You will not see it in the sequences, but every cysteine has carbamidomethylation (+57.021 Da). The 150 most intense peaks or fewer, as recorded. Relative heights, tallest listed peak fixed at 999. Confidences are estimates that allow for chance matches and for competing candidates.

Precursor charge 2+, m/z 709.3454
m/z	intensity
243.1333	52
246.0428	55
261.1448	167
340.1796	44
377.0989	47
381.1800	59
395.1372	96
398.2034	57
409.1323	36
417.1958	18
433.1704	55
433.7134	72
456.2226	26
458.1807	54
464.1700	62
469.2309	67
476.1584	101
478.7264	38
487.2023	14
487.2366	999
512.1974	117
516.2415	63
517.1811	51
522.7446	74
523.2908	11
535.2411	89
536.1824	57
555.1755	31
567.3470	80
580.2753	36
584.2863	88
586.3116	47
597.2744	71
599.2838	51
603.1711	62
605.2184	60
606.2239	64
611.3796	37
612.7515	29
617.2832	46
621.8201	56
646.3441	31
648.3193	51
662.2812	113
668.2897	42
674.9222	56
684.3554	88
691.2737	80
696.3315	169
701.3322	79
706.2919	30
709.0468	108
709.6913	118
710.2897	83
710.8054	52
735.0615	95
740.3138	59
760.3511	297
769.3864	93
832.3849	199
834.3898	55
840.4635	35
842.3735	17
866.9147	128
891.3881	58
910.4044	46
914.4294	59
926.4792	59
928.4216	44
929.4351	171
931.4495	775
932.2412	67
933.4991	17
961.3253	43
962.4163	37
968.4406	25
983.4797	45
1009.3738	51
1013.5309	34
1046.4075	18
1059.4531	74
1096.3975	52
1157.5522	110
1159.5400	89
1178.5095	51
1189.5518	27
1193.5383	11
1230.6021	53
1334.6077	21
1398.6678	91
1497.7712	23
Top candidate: VKGDM[Oxidation]DVAVPEIE (75%)
Measured neutral mass: 1416.676 Da
Annotation: 487.2366 y4, 931.4495 b9, 832.3849 b8, 261.1448 y2, 662.2812 b6, 1157.5522 b11, 469.2309 y4-H2O, 914.4294 b9-NH3, 381.1800 b7²⁺, 243.1333 y2-H2O, 586.3116 y5

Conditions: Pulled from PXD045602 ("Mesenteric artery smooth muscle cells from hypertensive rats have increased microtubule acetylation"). The material is from Rattus norvegicus. The study asks whether microtubule acetylation in mesenteric artery smooth muscle is altered in spontaneously hypertensive rats compared with normotensive rats. Mesenteric arteries were immunoprecipitated with anti-acetylated tubulin antibodies and analysed by mass spectrometry. Functional tests used the HDAC-6 inhibitor tubacin. Conditions of this sample: material: mesenteric artery; extract: anti-acetylated tubulin immunoprecipitation, trypsin and Glu-C digest. Peptides were generated by digestion with trypsin. The experiment used timsTOF Pro as its mass spectrometer. Peaks come from MaxQuant's processed lists, in which most multiply charged fragments are given as 1+.